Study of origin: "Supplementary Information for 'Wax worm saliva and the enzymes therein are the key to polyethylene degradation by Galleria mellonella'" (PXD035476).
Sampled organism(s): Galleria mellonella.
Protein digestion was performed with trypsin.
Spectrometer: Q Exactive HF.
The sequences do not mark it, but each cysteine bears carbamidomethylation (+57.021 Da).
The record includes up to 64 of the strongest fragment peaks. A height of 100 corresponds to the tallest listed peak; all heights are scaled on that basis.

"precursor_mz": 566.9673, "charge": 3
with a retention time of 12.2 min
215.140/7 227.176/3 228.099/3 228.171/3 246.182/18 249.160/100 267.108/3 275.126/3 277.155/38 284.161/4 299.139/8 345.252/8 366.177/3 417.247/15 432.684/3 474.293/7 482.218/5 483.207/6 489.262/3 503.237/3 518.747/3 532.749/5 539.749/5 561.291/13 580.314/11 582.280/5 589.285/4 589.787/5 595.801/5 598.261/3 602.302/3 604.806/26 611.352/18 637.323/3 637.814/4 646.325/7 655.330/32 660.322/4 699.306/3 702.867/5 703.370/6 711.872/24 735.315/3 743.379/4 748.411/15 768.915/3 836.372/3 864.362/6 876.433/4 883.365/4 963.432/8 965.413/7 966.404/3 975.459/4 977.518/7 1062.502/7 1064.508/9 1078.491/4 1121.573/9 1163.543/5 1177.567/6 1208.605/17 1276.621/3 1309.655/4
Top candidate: YLLTSGSTQHHEVVK (0.99)
PTMs: none
Calculated mass: 1697.8737 Da
Intensity explained: 68%
Cleavages seen: 10 of 14
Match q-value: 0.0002
Protein: LOW QUALITY PROTEIN: uncharacterized protein LOC113519879 (LOC113519879, A0ABM3MZ11)
Taxon: Galleria mellonella
Precursor neutral mass: 1697.880 Da
Order taken from the database: Y1-L2, G6-S7, T8-Q9, V14-K15
Fragment matches: 249.160: a2, 277.155: b2, 655.330: y12(2+), 604.806: y11(2+), 711.872: y13(2+), 611.352: y5, 246.182: y2, 1208.605: y11, 748.411: y6, 561.291: y10(2+), 1121.573: y10, 345.252: y3, 977.518: y8, 646.325: y12-H2O(2+), 474.293: y4, 215.140: int(LT), 703.370: y13-H2O(2+) iso1, 702.867: y13-H2O(2+), 595.801: y11-H2O(2+), 1309.655: y12, 267.108: int(HE), 275.126: int(HH), 503.237: int(HHEV), 366.177: int(HEV), 227.176: int(LL), 228.171: y2-H2O, 489.262: y8(2+)